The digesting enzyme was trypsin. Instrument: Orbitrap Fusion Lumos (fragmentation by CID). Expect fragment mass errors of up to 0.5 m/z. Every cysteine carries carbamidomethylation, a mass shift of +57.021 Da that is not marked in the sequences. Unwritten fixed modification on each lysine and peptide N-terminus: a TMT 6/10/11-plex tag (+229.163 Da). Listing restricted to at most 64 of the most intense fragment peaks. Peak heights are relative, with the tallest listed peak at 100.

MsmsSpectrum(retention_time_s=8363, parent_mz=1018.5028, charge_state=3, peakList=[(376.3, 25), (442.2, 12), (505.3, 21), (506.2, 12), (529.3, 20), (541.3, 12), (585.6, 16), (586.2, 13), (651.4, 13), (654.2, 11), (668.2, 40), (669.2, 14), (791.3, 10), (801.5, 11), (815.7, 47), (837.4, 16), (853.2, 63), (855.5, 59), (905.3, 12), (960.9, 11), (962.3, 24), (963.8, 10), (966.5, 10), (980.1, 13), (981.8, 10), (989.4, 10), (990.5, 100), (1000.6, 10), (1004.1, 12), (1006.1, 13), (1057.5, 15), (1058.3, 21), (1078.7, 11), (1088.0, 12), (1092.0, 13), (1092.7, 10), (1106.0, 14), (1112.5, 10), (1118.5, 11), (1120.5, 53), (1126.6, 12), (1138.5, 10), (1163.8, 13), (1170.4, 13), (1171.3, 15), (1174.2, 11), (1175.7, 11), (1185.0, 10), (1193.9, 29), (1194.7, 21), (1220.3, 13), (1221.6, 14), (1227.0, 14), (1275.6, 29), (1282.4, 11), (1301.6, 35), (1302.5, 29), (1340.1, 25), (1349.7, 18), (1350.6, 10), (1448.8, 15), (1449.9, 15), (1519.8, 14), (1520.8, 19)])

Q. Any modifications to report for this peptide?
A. No, nothing to report.

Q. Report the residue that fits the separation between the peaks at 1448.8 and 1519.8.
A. The observed gap, 71.0, agrees with the residue mass of alanine (A), 71.0.

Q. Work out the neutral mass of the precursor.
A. The expression (m/z − 1.00728) × 3 evaluates to 3052.487 Da.

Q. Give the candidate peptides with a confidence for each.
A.
1. QDSLQQGALMFANAEEEFFYEK	firm, 99%

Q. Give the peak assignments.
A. 376.3 (y1) | 505.3 (y2) | 651.4 (y3-NH3 or b10++) | 668.2 (y3) | 669.2 (y3 isotope) | 801.5 (b5) | 815.7 (y4) | 853.2 (b14++) | 962.3 (y5) | 981.8 (b16++) | 1057.5 (b8) | 1120.5 (b18++) | 1193.9 (b19++) | 1301.6 (b10) | 1302.5 (b10 isotope) | 1349.7 (y8) | 1350.6 (y8 isotope) | 1448.8 (b11) | 1449.9 (b11 isotope) | 1519.8 (b12)

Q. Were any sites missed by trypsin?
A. Zero missed sites.

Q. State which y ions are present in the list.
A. y1, y2, y3, y4, y5 and y8.

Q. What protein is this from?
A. BRCA2 and CDKN1A-interacting protein (Bccip, Q9CWI3), residues 240 to 261.